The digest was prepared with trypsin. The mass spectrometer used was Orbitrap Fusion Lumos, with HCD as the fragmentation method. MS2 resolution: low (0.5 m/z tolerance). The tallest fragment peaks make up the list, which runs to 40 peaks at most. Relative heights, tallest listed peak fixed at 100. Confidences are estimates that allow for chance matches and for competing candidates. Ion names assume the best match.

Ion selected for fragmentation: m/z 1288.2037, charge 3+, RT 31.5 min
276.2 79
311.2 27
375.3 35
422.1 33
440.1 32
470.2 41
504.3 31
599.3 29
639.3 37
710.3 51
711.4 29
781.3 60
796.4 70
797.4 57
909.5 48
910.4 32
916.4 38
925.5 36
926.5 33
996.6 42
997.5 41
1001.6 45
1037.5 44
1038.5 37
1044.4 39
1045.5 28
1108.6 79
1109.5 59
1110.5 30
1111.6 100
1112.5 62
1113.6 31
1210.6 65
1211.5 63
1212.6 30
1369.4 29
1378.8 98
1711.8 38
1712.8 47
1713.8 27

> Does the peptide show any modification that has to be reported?
Yes. To be listed: oxidation on M1.

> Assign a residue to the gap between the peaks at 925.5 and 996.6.
The gap is 71.1, which matches alanine (A), residue mass 71.0.

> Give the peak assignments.
| m/z | ion |
|---|---|
| 276.2 | y2 |
| 375.3 | y3 |
| 504.3 | y4 |
| 796.4 | y6 |
| 925.5 | y7 |
| 996.6 | y8 |
| 1111.6 | y9 |
| 1210.6 | y10 |
| 1711.8 | y15 |
| 311.2 | b2 |
| 440.1 | b3 |
| 639.3 | b5 |
| 710.3 | b6 |
| 781.3 | b7 |
| 909.5 | b8 |
| 1037.5 | b9 |
| 1108.6 | b10 |
| 1369.4 | y24-H2O^2 or y24-NH3^2 |
| 711.4 | b6 M+1 |
| 910.4 | b8 M+1 |
| 1109.5 | b10 M+1 |
| 1112.5 | y9 M+1 |
| 1211.5 | y10 M+1 |

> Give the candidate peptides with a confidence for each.
#1 M[Oxidation]YEQAAAQQAPDEQETTDQGDDDVVDAEYEEVKE, 99%

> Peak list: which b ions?
b2, b3, b5, b6, b7, b8, b9 and b10.

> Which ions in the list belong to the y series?
y2, y3, y4, y6, y7, y8, y9, y10 and y15.

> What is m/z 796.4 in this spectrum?
That's y6 at m/z 796.4, in other words the last 6 residues (YEEVKE), charge 1+.

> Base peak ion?
mz=1111.6; ion=y9; description=the last 9 residues (DAEYEEVKE), charge 1+